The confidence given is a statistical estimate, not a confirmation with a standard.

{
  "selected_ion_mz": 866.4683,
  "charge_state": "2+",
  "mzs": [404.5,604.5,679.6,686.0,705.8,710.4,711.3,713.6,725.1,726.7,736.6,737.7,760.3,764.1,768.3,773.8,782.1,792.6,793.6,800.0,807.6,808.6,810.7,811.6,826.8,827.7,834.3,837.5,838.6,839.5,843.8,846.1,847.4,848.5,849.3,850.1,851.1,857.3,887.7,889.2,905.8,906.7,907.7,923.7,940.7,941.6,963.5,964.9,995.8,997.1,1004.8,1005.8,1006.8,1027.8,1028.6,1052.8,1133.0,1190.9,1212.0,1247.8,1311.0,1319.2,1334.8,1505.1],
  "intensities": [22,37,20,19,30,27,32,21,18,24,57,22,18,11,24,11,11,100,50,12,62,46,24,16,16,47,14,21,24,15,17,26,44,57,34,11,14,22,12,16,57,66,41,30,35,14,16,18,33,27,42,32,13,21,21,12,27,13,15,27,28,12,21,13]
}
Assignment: GLLNSDQVLSTTVGTAR [high]
PTMs: none
Formula: C72H126N22O27
Precursor mass error: +3.3 ppm
Bonds covered: 9 of 16
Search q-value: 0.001
Measured neutral mass: 1730.922 Da
Peaks accounted for: 404.5 = y4, 604.5 = y6 +TV, 792.6 = y8 +ST, 905.8 = y9 +L, 1004.8 = y10 +V, 1247.8 = y12 +DQ, 1334.8 = y13 +S, 725.1 = y14++ +N, 827.7 = b8, 940.7 = b9 +L, 1027.8 = b10 +S, 887.7 = y9-H2O, 923.7 = b9-NH3, 793.6 = y8 13C, 941.6 = b9 13C, 1005.8 = y10 13C

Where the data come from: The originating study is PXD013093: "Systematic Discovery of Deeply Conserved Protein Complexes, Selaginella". The biological source of the sample is Selaginella moellendorffii. Recorded for this sample: run type: fraction series; material: green tissue; extract: native protein extract, size exclusion chromatography; fraction: SEC fraction 40. Protease for the digest: trypsin. Instrument used: Orbitrap Fusion Lumos. Fragment masses are of low resolution, good to about 0.5 m/z.